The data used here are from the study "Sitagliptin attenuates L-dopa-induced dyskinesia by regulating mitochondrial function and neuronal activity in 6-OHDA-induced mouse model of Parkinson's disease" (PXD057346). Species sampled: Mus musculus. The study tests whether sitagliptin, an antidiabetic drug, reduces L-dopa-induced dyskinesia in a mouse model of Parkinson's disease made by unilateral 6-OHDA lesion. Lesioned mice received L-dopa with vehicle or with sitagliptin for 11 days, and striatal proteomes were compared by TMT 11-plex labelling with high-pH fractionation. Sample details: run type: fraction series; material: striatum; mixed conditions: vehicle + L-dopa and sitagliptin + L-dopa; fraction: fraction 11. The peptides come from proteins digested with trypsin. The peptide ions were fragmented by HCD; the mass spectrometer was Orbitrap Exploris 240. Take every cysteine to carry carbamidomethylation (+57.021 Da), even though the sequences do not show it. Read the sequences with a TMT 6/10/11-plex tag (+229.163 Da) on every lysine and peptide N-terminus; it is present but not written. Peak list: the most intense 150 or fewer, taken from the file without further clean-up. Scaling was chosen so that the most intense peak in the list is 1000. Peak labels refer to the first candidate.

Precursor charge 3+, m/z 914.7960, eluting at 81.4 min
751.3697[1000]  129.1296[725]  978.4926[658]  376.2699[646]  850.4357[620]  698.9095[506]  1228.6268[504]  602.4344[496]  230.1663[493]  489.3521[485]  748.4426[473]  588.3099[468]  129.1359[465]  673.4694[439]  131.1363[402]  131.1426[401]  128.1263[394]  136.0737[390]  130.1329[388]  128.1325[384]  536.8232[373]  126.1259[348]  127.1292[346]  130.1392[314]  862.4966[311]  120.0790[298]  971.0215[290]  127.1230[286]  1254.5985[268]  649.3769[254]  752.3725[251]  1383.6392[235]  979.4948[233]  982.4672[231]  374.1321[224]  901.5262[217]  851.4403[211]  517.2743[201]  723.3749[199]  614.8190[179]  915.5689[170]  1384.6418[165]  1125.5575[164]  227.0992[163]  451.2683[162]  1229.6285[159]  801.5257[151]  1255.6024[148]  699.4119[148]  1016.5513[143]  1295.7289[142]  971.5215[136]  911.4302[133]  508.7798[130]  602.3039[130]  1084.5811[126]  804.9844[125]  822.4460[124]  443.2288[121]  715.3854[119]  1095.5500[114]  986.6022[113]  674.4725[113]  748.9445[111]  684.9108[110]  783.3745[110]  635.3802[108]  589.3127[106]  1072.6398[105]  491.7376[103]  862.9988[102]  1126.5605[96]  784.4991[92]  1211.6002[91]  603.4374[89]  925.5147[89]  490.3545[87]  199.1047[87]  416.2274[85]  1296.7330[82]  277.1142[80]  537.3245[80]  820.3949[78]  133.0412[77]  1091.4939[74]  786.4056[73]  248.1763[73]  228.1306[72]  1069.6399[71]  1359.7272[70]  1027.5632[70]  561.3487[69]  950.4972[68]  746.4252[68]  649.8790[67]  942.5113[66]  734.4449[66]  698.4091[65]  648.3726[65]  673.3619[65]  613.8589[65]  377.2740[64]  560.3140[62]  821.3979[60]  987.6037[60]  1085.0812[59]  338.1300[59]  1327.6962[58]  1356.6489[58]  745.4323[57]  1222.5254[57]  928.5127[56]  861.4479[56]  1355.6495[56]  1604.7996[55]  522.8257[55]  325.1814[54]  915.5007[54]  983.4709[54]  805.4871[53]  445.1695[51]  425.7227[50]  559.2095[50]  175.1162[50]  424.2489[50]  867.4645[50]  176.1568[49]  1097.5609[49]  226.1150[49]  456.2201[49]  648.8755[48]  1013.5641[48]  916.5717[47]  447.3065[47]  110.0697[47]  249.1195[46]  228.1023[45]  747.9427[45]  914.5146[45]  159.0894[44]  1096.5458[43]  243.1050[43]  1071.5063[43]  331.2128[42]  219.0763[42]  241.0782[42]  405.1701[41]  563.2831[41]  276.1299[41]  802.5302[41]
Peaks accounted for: y1 +K 376.2699 | y2 +L 489.3521 | y3 +L 602.4344 | y4 +A 673.4694 | y5 +Q 801.5257 | y7 +AN 986.6022 | y10 +PEM[Oxidation] 1359.7272 | b1 +T 331.2128 | b3 +GE 517.2743 | b4 +A 588.3099 | b5 +Y 751.3697 | b6 +V 850.4357 | b7 +Q 978.4926 | b8 +F 1125.5575 | b9 +E 1254.5985 | b10 +E 1383.6392 | y5-NH3 784.4991 | y8-CH4SO 1069.6399 | y10-CH4SO 1295.7289 | a4 560.3140 | a5 723.3749 | a6 822.4460 | a7 950.4972 | a8 1097.5609 | a10 1355.6495 | EP-CO internal 199.1047 | M[Oxidation]A internal 219.0763 | EP internal 227.0992 | VQ internal 228.1306 | NQ internal 243.1050 | FE-CO internal 249.1195 | QF internal 276.1299 | FE internal 277.1142 | PEM[Oxidation] internal 374.1321 | QFE internal 405.1701 | PEM[Oxidation]A internal 445.1695 | PEM[Oxidation]AN internal 559.2095 | immonium F 120.0790 | immonium Y 136.0737 | tag ion 230.1663 | reporter 126.1259 | reporter 127.1230 | reporter 127.1292 | reporter 128.1263 | reporter 128.1325 | reporter 129.1296 | reporter 129.1359 | reporter 130.1329 | reporter 130.1392 | reporter 131.1363 | reporter 131.1426 | EP internal 13C 228.1023 | y1 13C 377.2740 | y2 13C 490.3545 | b4 13C 589.3127 | y3 13C 603.4374 | y4 13C 674.4725 | b5 13C 752.3725 | y5 13C 802.5302 | b6 13C 851.4403 | b7 13C 979.4948 | y7 13C 987.6037 | b8 13C 1126.5605 | b9 13C 1255.6024 | y10-CH4SO 13C 1296.7330 | a10 13C 1356.6489 | b10 13C 1384.6418
First choice: TGEAYVQFEEPEM[Oxidation]ANQALLK
Chance of being right: 99%
Mods: oxidation on M13 | Chemical formula: C116[13C]8H194N26[15N]2O39S | Theoretical neutral mass: 2741.3988 Da | Mass error: -11.9 ppm | Share of listed intensity explained: 63% | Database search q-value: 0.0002 | Protein: G-rich sequence factor 1 (Grsf1, Q8C5Q4) | Position in protein: 289-308 | Protein's organism: Mus musculus | Order not shown by the fragments: G2-E3, P11-M13, A14-N15
Further peaks fit a co-eluting peptide: GEWIKPGAVVIDCGINYVPDDTKPNGR, 4+, precursor 915.23. Ions: y1 175.1162 | b2 416.2274 | y4 443.2288 | b3 602.3039 | b4 715.3854 | y6 901.5262 | y7 1016.5513 | b5 1072.6398 | y9 1228.6268 | y10 1327.6962 | y12 1604.7996